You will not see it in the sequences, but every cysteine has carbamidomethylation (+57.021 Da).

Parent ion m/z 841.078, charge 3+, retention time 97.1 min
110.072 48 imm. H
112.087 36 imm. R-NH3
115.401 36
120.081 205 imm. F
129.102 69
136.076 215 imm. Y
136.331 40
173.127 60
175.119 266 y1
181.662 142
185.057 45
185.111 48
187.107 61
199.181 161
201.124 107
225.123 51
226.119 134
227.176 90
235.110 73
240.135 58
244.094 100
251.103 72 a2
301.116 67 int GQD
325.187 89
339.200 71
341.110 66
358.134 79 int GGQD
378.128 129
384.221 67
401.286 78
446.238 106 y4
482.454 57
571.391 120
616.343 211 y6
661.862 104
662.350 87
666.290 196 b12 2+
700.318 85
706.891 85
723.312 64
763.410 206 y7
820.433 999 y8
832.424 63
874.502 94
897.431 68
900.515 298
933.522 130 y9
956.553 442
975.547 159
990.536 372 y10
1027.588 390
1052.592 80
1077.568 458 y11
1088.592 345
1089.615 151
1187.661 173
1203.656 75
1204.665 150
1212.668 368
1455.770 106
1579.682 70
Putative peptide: YDGLM[+15.9949]HQLGGQDLSGIGFGLGVDR
Match confidence: probable
Modified residues: oxidation on M5
Chemical formula: C109H169N31O36S
Matched intensity: 40%
Bond coverage: 9 of 23
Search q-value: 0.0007
Source protein: Histidine--tRNA ligase (hisS, P9WFV5)
Protein positions: 288-311
Probable second peptide in the scan: LLDQGQAGDNVGLLLR/2 at m/z 841.47, with 227.176: b2 | 401.286: y3 | 571.391: y5 | 956.553: y9 | 1027.588: y10 | 1212.668: y12

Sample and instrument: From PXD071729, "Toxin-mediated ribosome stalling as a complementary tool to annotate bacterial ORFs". The sample originates from Mycobacterium tuberculosis H37Rv. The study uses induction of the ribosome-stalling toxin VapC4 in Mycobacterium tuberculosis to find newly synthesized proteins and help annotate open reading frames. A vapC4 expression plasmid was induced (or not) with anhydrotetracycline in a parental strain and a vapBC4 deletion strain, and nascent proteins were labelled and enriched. Proteolysis: trypsin. Tandem mass spectra were obtained on Orbitrap Eclipse.